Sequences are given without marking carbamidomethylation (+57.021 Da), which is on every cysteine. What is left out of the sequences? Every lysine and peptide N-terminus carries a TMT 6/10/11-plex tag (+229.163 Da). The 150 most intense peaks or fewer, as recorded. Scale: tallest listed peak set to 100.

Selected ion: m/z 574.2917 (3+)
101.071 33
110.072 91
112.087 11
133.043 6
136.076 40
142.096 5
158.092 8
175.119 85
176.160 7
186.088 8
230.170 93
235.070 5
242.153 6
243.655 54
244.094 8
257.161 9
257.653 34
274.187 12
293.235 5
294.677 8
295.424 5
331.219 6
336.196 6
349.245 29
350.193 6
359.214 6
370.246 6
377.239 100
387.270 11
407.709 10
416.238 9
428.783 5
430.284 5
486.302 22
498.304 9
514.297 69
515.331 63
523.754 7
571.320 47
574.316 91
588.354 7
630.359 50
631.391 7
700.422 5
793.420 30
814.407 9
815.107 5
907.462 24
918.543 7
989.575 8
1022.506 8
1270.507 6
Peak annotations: 175.119 -> y1, 274.187 -> y2, 387.270 -> y3, 515.331 -> y4, 630.359 -> y5, 793.420 -> y6, 907.462 -> y7, 377.239 -> b1, 514.297 -> b2, 257.653 -> b2^2, 571.320 -> b3, 350.193 -> b4^2, 814.407 -> b5, 407.709 -> b5^2, 158.092 -> y1-NH3, 257.161 -> y2-NH3, 370.246 -> y3-NH3, 498.304 -> y4-NH3, 349.245 -> a1, 486.302 -> a2, 186.088 -> internal-GQ, 244.094 -> internal-QD, 101.071 -> imm(Q), 110.072 -> imm(H), 112.087 -> imm(R-NH3), 136.076 -> imm(Y), 230.170 -> cleaved tag
Ranking:
  FHGQDNYDQLVR - 0.99
Elemental formula: C73[13C]4H114N21[15N]O23 | Mass error: +0.1 ppm | Matched intensity: 76% | Backbone bonds with an ion: 11 of 11 | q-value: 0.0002 | Source protein: Casein kinase II subunit alpha' (CSNK2A2, P19784) | Protein positions: 234-245 | Species: Homo sapiens | Precursor neutral mass: 1719.853 Da | Residues the ladder does not order: none

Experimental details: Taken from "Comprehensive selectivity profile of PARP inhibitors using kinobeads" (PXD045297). Origin (species): Homo sapiens. Sample conditions: material: lysate mix of HEK293, K-562, HepG2 cells and placenta; method: kinobeads pull-down, TMT labelled. Cleavage enzyme: trypsin.